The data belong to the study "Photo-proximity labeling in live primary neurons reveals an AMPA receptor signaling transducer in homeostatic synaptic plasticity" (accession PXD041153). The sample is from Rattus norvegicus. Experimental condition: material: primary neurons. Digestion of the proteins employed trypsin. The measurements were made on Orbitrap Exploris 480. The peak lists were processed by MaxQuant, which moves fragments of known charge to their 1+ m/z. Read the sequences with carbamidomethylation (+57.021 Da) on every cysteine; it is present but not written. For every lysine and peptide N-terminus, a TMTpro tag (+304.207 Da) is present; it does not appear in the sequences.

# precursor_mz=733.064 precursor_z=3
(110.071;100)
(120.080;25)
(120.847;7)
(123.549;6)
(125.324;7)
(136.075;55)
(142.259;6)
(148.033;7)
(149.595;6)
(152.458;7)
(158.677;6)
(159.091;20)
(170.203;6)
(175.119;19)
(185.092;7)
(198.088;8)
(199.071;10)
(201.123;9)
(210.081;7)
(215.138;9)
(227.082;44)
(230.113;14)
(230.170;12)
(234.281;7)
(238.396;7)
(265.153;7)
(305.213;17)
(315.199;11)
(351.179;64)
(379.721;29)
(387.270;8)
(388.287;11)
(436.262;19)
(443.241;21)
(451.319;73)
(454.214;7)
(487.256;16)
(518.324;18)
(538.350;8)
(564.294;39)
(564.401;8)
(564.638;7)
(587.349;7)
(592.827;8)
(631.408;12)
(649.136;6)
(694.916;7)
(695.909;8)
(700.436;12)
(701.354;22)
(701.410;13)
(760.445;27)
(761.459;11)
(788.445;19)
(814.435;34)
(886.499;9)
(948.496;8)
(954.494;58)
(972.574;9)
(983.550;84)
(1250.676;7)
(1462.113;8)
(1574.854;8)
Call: GSDHLASLEPGELAELVR
ID confidence: firm
Chemical formula: C89[13C]7H158N24[15N]2O32
Share of listed intensity explained: 44%
Cleavages seen: 10 of 17
Fragment annotation: 110.071 = imm H, 175.119 = y1+, 201.123 = internal SL, 305.213 = tag ion, 351.179 = b4++, 387.270 = y3+, 443.241 = b6++, 564.294 = b3+, 587.349 = y5+, 700.436 = y6+, 701.354 = b4+, 814.435 = b5+, 886.499 = y8+, 954.494 = b7-H2O+, 983.550 = y9+